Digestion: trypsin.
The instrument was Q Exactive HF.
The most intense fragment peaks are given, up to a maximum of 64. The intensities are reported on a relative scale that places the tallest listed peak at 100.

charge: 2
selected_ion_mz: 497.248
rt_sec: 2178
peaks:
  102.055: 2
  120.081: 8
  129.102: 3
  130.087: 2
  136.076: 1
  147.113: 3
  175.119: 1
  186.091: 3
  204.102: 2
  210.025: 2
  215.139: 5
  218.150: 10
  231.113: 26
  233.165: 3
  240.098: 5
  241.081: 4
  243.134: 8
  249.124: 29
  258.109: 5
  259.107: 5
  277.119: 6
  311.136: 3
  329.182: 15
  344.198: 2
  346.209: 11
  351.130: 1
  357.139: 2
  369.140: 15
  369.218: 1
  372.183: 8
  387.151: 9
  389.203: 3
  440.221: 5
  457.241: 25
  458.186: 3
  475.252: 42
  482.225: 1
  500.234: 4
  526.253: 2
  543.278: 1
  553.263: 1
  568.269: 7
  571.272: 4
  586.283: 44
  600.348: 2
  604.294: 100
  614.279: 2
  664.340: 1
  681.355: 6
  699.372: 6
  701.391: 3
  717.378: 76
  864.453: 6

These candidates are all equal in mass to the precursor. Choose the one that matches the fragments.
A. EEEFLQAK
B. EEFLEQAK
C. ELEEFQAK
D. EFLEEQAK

Answer: D
Series b and y, matched ions: 4 for A, 5 for B, 6 for C and 8 for D.

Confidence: 99%
Ions assigned: 147.11 y1, 218.15 y2, 346.21 y3, 475.25 y4, 604.29 y5, 717.38 y6, 864.45 y7, 277.12 b2, 129.10 y1-H2O, 130.09 y1-NH3, 329.18 y3-NH3, 457.24 y4-H2O, 586.28 y5-H2O, 699.37 y6-H2O, 259.11 b2-H2O, 102.06 a1, 249.12 a2, 215.14 internal LE-CO, 240.10 internal EQ-H2O, 243.13 internal LE, 258.11 internal EQ, 369.14 internal EEQ-H2O, 387.15 internal EEQ, 458.19 internal EEQA, 500.23 internal LEEQ, 120.08 F immonium